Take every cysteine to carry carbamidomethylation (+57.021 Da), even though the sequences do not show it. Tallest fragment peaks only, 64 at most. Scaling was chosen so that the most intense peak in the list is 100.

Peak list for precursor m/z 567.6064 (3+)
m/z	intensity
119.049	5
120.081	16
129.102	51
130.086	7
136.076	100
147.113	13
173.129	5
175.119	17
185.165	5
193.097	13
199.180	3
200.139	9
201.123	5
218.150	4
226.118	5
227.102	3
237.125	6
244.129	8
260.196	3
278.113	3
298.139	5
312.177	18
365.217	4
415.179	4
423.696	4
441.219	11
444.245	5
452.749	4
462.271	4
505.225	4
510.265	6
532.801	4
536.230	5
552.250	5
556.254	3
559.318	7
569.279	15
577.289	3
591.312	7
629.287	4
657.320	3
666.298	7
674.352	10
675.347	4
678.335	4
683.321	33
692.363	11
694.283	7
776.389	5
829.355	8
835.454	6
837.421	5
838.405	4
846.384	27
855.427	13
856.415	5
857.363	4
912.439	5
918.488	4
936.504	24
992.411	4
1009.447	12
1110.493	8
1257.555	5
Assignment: KDSIFTYYNQEHR
Confidence in the match: very strong
Mods: none; Mass error: +1.1 ppm; Intensity explained: 62%; Bonds covered: 10 of 12; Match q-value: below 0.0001; From protein: Uncharacterized protein (A0A7M7TCF4); Species: Nasonia vitripennis; Order not shown by the fragments: K1-D2, S3-I4
Annotated peaks:
119.049	5	none
120.081	16	immonium F
129.102	51	none
130.086	7	none
136.076	100	immonium Y
147.113	13	none
173.129	5	internal-SI-28
175.119	17	y1
185.165	5	none
193.097	13	none
199.180	3	none
200.139	9	none
201.123	5	internal-SI
218.150	4	none
226.118	5	b2-18
227.102	3	b2-17
237.125	6	none
244.129	8	b2
260.196	3	none
278.113	3	internal-YN
298.139	5	none
312.177	18	y2
365.217	4	none
415.179	4	y6-17^2+
423.696	4	y6^2+
441.219	11	y3
444.245	5	b4
452.749	4	none
462.271	4	none
505.225	4	y7^2+
510.265	6	none
532.801	4	none
536.230	5	none
552.250	5	y4-17
556.254	3	none
559.318	7	none
569.279	15	y4
577.289	3	none
591.312	7	b5
629.287	4	y9^2+
657.320	3	none
666.298	7	y5-17
674.352	10	b6-18
675.347	4	none
678.335	4	none
683.321	33	y5
692.363	11	b6
694.283	7	none
776.389	5	none
829.355	8	y6-17
835.454	6	none
837.421	5	b7-18
838.405	4	b7-17
846.384	27	y6
855.427	13	b7
856.415	5	none
857.363	4	none
912.439	5	none
918.488	4	none
936.504	24	none
992.411	4	y7-17
1009.447	12	y7
1110.493	8	y8
1257.555	5	y9

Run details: This sample is of Nasonia vitripennis origin. Proteolysis: trypsin. The experiment used Q Exactive HF as its mass spectrometer.